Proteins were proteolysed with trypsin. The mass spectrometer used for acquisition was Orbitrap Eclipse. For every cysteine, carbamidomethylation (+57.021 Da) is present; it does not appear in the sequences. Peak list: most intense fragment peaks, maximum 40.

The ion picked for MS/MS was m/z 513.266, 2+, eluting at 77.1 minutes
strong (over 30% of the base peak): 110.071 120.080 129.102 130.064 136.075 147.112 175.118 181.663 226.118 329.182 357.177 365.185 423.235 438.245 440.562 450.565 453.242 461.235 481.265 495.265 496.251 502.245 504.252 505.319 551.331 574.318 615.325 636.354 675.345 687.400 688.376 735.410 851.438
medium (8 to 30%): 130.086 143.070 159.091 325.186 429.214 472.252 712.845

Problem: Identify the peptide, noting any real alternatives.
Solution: (pyro)-QWILHM(ox)AK
Confidence: near certain, 99%

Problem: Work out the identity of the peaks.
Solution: 110.071 (immonium H), 129.102 (y1-H2O+), 130.086 (y1-NH3+), 147.112 (y1+), 159.091 (immonium W), 365.185 (y3+), 438.245 (y4-CH4SO+), 481.265 (prec-CH4SO++), 502.245 (y4+), 504.252 (prec-H2O++), 551.331 (y5-CH4SO+), 615.325 (y5+)
Apparently also in the isolation window: ATIHPPAYLLDQAK [z=3] - 423.235 (b4+), 461.235 (y4+), 574.318 (y5+), 687.400 (y6+), 688.376 (b7+), 851.438 (b8+)